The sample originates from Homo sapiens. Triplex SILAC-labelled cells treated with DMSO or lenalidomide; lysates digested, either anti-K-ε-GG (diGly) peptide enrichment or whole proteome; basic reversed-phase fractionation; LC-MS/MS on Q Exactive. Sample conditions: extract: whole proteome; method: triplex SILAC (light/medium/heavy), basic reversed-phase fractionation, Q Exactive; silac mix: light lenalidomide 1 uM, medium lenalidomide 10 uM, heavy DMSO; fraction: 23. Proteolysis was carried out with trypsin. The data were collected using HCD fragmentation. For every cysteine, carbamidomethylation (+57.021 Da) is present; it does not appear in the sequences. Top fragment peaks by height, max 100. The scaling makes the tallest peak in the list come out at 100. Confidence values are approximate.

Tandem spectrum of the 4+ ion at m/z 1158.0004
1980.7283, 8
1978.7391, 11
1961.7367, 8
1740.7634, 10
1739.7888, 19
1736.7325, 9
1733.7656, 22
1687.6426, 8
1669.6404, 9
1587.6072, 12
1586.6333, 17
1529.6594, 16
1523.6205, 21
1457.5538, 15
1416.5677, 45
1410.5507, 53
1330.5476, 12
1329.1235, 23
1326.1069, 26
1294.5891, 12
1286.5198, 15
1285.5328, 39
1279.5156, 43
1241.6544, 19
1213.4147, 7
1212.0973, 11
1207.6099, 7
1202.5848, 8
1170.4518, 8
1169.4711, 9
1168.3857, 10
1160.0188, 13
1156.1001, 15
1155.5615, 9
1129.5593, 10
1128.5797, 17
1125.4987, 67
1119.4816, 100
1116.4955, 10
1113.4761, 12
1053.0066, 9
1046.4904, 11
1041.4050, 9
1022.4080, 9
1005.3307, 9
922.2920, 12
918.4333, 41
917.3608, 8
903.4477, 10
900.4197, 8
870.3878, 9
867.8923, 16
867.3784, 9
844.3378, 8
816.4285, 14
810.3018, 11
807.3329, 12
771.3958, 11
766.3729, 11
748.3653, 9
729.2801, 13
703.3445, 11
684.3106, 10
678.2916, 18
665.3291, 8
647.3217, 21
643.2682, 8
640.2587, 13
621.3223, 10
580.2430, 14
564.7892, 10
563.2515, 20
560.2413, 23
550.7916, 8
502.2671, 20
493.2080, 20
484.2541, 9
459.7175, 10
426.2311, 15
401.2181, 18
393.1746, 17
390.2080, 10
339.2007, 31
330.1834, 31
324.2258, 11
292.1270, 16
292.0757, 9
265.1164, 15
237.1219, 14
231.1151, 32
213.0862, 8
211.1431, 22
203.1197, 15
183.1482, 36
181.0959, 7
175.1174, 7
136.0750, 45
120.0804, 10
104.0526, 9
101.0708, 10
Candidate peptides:
1) MVVATYTCDQCGAETYQPIQSPTFM[+15.9949]PLIMCPSQECQTNR [high]
Formula: C193H302N52O66S7; Theoretical neutral mass: 4627.9919 Da; Backbone bonds with an ion: 22 of 38; Source protein: DNA replication licensing factor MCM7 (MCM7, P33993); Organism: Homo sapiens; Observed mass: 4627.972 Da
Fragment matches: imm. Q 101.0708, imm. M 104.0526, imm. F 120.0804, imm. Y 136.0750, y1 175.1174, a2 203.1197, b2 231.1151, internal-PLI 324.2258, b3 330.1834, internal-QPI 339.2007, y3 390.2080, internal-TYQ 393.1746, b4 401.2181, internal-PIQS 426.2311, b5-H2O 484.2541, internal-PTFM[+15.9949] 493.2080, b5 502.2671, y9++ 560.2413, y10++ 640.2587, b6-H2O 647.3217, b6 665.3291, y5 678.2916, internal-PTFM[+15.9949]PL 703.3445, b7-H2O 748.3653, b7 766.3729, y6 807.3329, y14++ 867.3784, y8 1022.4080, y18++ 1113.4761, y9 1119.4816, b10 1169.4711, y10 1279.5156, y22++ 1326.1069, y11 1410.5507, b13 1457.5538, y12 1523.6205, b14 1586.6333, b15-H2O 1669.6404, b15 1687.6426, y14 1733.7656, b17-NH3 1961.7367